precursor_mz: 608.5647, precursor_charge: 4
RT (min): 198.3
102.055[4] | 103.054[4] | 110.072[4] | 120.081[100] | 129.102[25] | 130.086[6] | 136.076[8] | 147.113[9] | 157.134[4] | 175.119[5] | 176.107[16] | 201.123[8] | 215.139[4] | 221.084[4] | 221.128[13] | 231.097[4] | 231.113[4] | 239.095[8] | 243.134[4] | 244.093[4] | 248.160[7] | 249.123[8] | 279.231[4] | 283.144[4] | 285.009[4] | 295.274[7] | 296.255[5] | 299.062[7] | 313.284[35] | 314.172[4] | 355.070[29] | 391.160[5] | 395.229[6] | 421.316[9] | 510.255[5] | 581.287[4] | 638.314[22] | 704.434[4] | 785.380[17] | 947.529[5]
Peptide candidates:
1. FTEEDKTAVAKLEAIFGADFTK - 0.90
Molecular formula: C111H171N25O36
Calculated mass: 2430.2319 Da
Precursor error: -0.9 ppm
Organism: Homo sapiens
Annotated peaks: 120.081: imm F | 129.102: y1-H2O | 638.314: y6 | 785.380: y7 | 221.128: a2 | 147.113: y1 | 249.123: b2 | 248.160: y2 | 130.086: y1-NH3 | 395.229: y3 | 510.255: y4 | 391.160: int. FGAD | 102.055: imm E | 581.287: y5 | 244.093: int. GAD | 215.139: int. LE-CO | 231.097: int. TE | 231.113: b2-H2O | 314.172: int. LEA | 243.134: int. LE

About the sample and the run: The origin of the sample is Homo sapiens. Sample conditions: material: peripheral blood mononuclear cells; treatment: untreated control; extract: nuclear proteins; method: Q Exactive LC-MS/MS. Protein digestion was performed with trypsin. MS2 fragmentation method: HCD.